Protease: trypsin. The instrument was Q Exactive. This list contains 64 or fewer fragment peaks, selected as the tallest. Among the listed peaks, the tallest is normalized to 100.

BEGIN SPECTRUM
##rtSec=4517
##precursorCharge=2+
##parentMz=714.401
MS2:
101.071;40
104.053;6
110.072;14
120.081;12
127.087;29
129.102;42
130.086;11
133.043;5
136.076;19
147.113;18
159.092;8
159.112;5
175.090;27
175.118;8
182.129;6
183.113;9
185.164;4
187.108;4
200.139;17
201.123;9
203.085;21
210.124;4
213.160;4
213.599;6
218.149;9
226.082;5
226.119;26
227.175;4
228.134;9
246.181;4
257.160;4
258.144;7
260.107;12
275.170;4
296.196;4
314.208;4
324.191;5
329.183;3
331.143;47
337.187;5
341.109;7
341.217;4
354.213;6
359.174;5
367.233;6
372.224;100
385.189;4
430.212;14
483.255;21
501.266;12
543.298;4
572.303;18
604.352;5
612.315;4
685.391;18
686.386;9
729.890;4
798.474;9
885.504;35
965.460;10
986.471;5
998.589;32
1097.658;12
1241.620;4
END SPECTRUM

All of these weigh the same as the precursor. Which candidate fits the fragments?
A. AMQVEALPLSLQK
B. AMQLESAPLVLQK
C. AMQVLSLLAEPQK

C
Number of matched b and y ions: 7 for A, 5 for B and 14 for C.

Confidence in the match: 0.99
Peaks accounted for:
147.11  y(1)+ +K
275.17  y(2)+ +Q
372.22  y(3)+ +P
501.27  y(4)+ +E
572.30  y(5)+ +A
685.39  y(6)+ +L
798.47  y(7)+ +L
885.50  y(8)+ +S
998.59  y(9)+ +L
1097.66  y(10)+ +V
203.09  b(2)+ +AM
331.14  b(3)+ +Q
430.21  b(4)+ +V
543.30  b(5)+ +L
129.10  y(1)-H2O+
130.09  y(1)-NH3+
257.16  y(2)-H2O+
258.14  y(2)-NH3+
354.21  y(3)-H2O+
483.26  y(4)-H2O+
604.35  y(11)-H2O++
612.32  b(6)-H2O+
175.09  a(2)+
183.11  LS-H2O internal
185.16  VL-CO internal
200.14  QV-CO internal
201.12  LS internal
213.16  VL internal
226.12  PQ internal
227.18  LL internal
228.13  QV internal
260.11  MQ internal
296.20  LSL-H2O internal
314.21  LSL internal
341.22  QVL internal
359.17  MQV internal
101.07  imm. Q
104.05  imm. M